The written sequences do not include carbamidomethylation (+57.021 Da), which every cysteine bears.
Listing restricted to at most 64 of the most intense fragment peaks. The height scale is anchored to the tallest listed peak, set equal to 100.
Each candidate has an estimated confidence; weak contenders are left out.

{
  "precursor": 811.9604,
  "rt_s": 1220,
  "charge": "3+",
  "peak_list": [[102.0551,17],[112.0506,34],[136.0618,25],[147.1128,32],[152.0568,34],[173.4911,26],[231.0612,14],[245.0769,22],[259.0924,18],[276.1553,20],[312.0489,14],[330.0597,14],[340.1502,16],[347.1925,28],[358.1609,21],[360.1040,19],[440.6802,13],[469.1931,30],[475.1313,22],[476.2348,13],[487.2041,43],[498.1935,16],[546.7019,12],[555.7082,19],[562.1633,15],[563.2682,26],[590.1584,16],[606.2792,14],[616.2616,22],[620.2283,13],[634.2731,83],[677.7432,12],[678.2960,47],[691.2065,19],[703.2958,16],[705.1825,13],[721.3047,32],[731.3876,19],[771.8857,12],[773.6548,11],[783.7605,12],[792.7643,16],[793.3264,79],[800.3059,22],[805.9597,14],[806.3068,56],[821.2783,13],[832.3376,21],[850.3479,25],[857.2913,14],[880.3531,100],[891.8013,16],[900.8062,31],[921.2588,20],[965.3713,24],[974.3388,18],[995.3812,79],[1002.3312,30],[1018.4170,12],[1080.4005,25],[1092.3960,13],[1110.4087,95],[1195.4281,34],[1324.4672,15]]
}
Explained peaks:
* 147.1128 = y(1) +K
* 276.1553 = y(2) +E
* 347.1925 = y(3) +A
* 476.2348 = y(4) +E
* 563.2682 = y(5) +S
* 678.2960 = y(6) +D
* 793.3264 = y(7) +D
* 880.3531 = y(8) +S
* 440.6802 = y(8) 2+
* 995.3812 = y(9) +D
* 498.1935 = y(9) 2+
* 1110.4087 = y(10) +D
* 555.7082 = y(10) 2+
* 620.2283 = y(11) 2+ +E
* 677.7432 = y(12) 2+ +D
* 792.7643 = y(14) 2+ +DD
* 857.2913 = y(15) 2+ +E
* 900.8062 = y(16) 2+ +S
* 974.3388 = y(17) 2+ +F
* 358.1609 = b(3) +EVE
* 487.2041 = b(4) +E
* 634.2731 = b(5) +F
* 721.3047 = b(6) +S
* 850.3479 = b(7) +E
* 965.3713 = b(8) +D
* 1080.4005 = b(9) +D
* 1195.4281 = b(10) +D
* 1324.4672 = b(11) +E
* 1092.3960 = y(10)-H2O
* 546.7019 = y(10)-H2O 2+
* 783.7605 = y(14)-H2O 2+
* 891.8013 = y(16)-H2O 2+
* 340.1502 = b(3)-H2O
* 469.1931 = b(4)-H2O
* 616.2616 = b(5)-H2O
* 703.2958 = b(6)-H2O
* 832.3376 = b(7)-H2O
* 102.0551 = a(1)
* 606.2792 = a(5)
* 805.9597 = precursor-H2O 3+
* 231.0612 = int(DD)
* 245.0769 = int(ED)
* 259.0924 = int(EE)
* 360.1040 = int(EDD)
* 475.1313 = int(EDDD)
Interpretation: EVEEFSEDDDEDDSDDSEAEK - high, 99%
Modifications: none; Calculated mass: 2432.8623 Da; Error: -1.2 ppm; Backbone bonds with an ion: 18 of 20; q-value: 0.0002; Source protein: WW domain-binding protein 11 (WBP11, Q9Y2W2); Residues: 348-368; Protein's organism: Homo sapiens; Neutral mass: 2432.859 Da; Order not shown by the fragments: E1-E3

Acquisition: The sample was prepared from Homo sapiens. Proteins were digested with trypsin. How were the spectra acquired? On Orbitrap Fusion, using HCD.